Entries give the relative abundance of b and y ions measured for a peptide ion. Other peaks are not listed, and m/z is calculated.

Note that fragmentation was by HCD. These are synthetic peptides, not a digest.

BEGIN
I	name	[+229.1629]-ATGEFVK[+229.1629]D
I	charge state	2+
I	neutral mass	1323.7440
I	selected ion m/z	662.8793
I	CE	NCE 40
n	peak_mz	intensity	label
1	301.207	85	b(1)
2	402.255	27	b(2)
3	459.276	25	b(3)
4	491.303	72	y(2)
5	588.319	100	b(4)
6	590.371	29	y(3)
7	596.361	31	b(7)++
8	735.387	99	b(5)
9	737.440	48	y(4)
10	834.456	52	b(6)
11	866.482	8	y(5)
12	923.504	30	y(6)
13	1024.551	23	y(7)
END

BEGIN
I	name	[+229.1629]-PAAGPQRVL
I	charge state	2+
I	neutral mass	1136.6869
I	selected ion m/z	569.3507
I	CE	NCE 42
n	peak_mz	intensity	label
1	132.102	17	y(1)
2	231.170	18	y(2)
3	387.271	7	y(3)
4	398.260	35	b(2)
5	406.243	7	y(8)++
6	454.269	45	b(7)++
7	469.297	39	b(3)
8	503.803	4	b(8)++
9	526.319	100	b(4)
10	612.383	6	y(5)
11	669.404	16	y(6)
12	740.441	21	y(7)
13	751.430	17	b(6)
14	811.478	18	y(8)
END

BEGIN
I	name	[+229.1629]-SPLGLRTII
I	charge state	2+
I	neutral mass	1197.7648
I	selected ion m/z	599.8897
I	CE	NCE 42
n	peak_mz	intensity	label
1	132.102	9	y(1)
2	245.186	9	y(2)
3	308.213	1	y(5)++
4	317.202	100	b(1)
5	414.255	3	b(2)
6	427.276	51	b(6)++
7	441.792	5	y(8)++
8	477.800	17	b(7)++
9	502.335	8	y(4)
10	527.339	40	b(3)
11	534.342	16	b(8)++
12	584.361	93	b(4)
13	615.419	4	y(5)
14	672.440	19	y(6)
15	697.445	37	b(5)
16	785.524	11	y(7)
17	882.577	72	y(8)
END

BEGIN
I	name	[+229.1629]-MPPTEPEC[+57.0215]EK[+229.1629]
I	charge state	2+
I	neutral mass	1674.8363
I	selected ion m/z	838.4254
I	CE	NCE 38
n	peak_mz	intensity	label
1	361.211	100	b(1)
2	376.276	30	y(1)
3	446.226	16	y(5)++
4	458.263	10	b(2)
5	505.318	10	y(2)
6	510.747	1	y(6)++
7	609.797	15	y(8)++
8	656.364	4	b(4)
9	658.324	100	y(9)++
10	665.349	24	y(3)
11	785.406	12	b(5)
12	794.392	8	y(4)
13	891.444	95	y(5)
14	1020.487	10	y(6)
15	1121.535	10	y(7)
16	1218.587	18	y(8)
17	1315.640	41	y(9)
END

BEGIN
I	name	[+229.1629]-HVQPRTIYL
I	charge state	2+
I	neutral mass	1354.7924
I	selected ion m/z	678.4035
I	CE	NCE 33
n	peak_mz	intensity	label
1	295.165	33	y(2)
2	367.229	82	b(1)
3	424.259	33	b(5)++
4	474.782	20	b(6)++
5	531.325	48	b(7)++
6	594.356	85	b(3)
7	612.856	89	b(8)++
8	762.451	48	y(6)
9	890.509	46	y(7)
10	989.578	100	y(8)
11	1061.642	9	b(7)
END

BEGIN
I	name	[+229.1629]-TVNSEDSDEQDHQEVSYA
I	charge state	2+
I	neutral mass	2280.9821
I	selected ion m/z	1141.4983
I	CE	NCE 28
n	peak_mz	intensity	label
1	331.218	3	b(1)
2	430.286	5	b(2)
3	544.329	2	b(3)
4	696.320	3	y(6)
5	760.404	4	b(5)
6	793.842	11	b(12)++
7	833.379	9	y(7)
8	857.871	41	b(13)++
9	875.431	16	b(6)
10	922.393	100	b(14)++
11	948.406	2	y(8)
12	971.927	85	b(15)++
13	1015.443	30	b(16)++
14	1077.490	15	b(8)
15	1096.974	18	b(17)++
16	1205.507	3	y(10)
17	1334.591	3	b(10)
18	1407.566	3	y(12)
19	1449.618	13	b(11)
END

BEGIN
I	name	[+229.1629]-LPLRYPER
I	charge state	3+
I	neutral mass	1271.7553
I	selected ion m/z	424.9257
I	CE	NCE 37
n	peak_mz	intensity	label
1	175.119	72	y(1)
2	201.111	7	y(3)++
3	282.642	2	y(4)++
4	304.162	6	y(2)
5	343.254	100	b(1)
6	355.250	45	b(4)++
7	360.693	2	y(5)++
8	401.214	53	y(3)
9	417.235	1	y(6)++
10	436.781	16	b(5)++
11	440.307	6	b(2)
12	465.761	37	y(7)++
13	485.308	3	b(6)++
14	549.829	17	b(7)++
15	553.391	18	b(3)
16	564.278	36	y(4)
17	930.516	2	y(7)
END

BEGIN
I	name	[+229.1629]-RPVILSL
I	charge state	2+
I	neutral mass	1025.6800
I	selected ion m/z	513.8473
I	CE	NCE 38
n	peak_mz	intensity	label
1	132.102	31	y(1)
2	219.134	86	y(2)
3	332.218	5	y(3)
4	348.242	68	b(4)++
5	386.271	23	b(1)
6	404.784	100	b(5)++
7	448.300	75	b(6)++
8	483.324	2	b(2)
9	582.393	14	b(3)
10	641.423	4	y(6)
11	695.477	44	b(4)
12	808.561	27	b(5)
13	895.593	9	b(6)
END

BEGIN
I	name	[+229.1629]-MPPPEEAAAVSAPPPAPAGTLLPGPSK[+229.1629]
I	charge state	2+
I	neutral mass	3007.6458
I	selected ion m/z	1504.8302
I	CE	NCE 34
n	peak_mz	intensity	label
1	361.211	20	b(1)
2	376.276	5	y(1)
3	458.263	8	b(2)
4	560.361	7	y(3)
5	617.382	4	y(4)
6	714.435	100	y(5)
7	766.456	3	y(14)++
8	781.412	2	b(5)
9	814.982	15	y(15)++
10	827.519	14	y(6)
11	910.454	3	b(6)
12	940.603	3	y(7)
13	981.491	3	b(7)
14	1041.651	2	y(8)
15	1052.528	7	b(8)
16	1098.672	5	y(9)
17	1123.566	9	b(9)
18	1222.634	13	b(10)
19	1266.762	16	y(11)
20	1309.666	9	b(11)
21	1324.729	16	y(26)++
22	1337.799	2	y(12)
23	1380.703	31	b(12)
24	1434.852	8	y(13)
25	1477.756	2	b(13)
26	1531.905	11	y(14)
27	1628.957	45	y(15)
28	1699.994	3	y(16)
29	1742.898	1	b(16)
30	1787.026	3	y(17)
END

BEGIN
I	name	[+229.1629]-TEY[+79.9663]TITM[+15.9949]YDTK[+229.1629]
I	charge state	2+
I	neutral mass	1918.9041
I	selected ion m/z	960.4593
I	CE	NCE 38
n	peak_mz	intensity	label
1	331.218	23	b(1)
2	376.276	49	y(1)
3	460.260	30	b(2)
4	477.323	100	y(2)
5	592.350	17	y(3)
6	703.290	15	b(3)
7	755.414	18	y(4)
8	804.338	21	b(4)
9	917.422	14	b(5)
10	1003.497	6	y(6)
11	1018.470	9	b(6)
END